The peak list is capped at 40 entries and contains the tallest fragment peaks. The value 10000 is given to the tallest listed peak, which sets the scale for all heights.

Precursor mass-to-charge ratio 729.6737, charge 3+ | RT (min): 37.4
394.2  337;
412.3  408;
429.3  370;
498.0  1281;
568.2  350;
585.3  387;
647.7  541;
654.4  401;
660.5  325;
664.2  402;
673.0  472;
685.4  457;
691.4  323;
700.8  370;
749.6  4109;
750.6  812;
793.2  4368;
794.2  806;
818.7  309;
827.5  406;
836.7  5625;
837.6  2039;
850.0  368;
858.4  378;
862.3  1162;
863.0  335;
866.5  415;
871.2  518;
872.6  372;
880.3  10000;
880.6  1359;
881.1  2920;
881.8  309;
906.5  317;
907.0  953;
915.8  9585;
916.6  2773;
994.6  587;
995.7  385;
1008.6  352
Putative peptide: N(+0.98)GGQASSSPNYEGPLHSLQSR
Assignment confidence: favoured, 65%
Not ruled out: NGGQ(+0.98)ASSSPNYEGPLHSLQSR (outside chance, 15%)
The doubt is over which residue is modified.
Observed mass: 2185.999 Da
Assignments for the first candidate: 429.3 = b5, 498.0 = y9++ or b6-H2O, 585.3 = b7-H2O, 700.8 = y12++, 749.6 = y13++, 793.2 = y14++, 836.7 = y15++, 880.3 = y16++, 915.8 = y17++, 994.6 = y9, 995.7 = y9 isotope

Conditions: The sample is from Mus musculus. Sample conditions: material: SHH medulloblastoma tumor; health: SHH medulloblastoma; extract: Flag/HA tandem affinity purification, on-bead trypsin digest. Proteins were proteolysed with trypsin. How were the spectra acquired? On LTQ Orbitrap Velos, using CID. Expect fragment mass errors of up to 0.5 m/z.